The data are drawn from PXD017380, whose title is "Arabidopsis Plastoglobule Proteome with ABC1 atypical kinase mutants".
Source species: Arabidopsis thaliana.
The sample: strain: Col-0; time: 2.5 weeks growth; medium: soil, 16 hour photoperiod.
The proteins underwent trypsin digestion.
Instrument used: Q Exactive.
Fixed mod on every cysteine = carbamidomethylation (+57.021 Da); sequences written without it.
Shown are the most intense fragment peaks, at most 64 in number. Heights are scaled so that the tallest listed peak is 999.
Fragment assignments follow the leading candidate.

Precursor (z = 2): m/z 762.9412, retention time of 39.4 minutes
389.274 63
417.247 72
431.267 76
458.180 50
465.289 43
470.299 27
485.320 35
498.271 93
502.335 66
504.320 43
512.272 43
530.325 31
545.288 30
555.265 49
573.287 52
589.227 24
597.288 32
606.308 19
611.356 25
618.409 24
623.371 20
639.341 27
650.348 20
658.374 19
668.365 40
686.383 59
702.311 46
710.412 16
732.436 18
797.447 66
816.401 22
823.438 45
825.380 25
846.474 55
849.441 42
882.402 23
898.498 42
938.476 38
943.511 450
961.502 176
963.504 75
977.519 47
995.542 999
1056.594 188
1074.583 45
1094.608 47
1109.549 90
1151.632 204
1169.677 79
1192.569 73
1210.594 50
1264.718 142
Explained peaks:
623.371 → y5
710.412 → y6
797.447 → y7
898.498 → y8
995.542 → y9
498.271 → y9++
1094.608 → y10
1151.632 → y11
1264.718 → y12
431.267 → b4
530.325 → b5
977.519 → y9-H2O
417.247 → int FLGV
573.287 → int PTSSSL
Proposed peptide: LFLGVPTSSSLLYK
Probability correct: 99%
Modified residues: none; Molecular formula: C73H117N15O20; Monoisotopic mass: 1523.8599 Da; Matched intensity: 46%; Neutral mass: 1523.868 Da; Cleavage: one end was not made by the enzyme; Residues the ladder does not order: L1-F2, S10-K14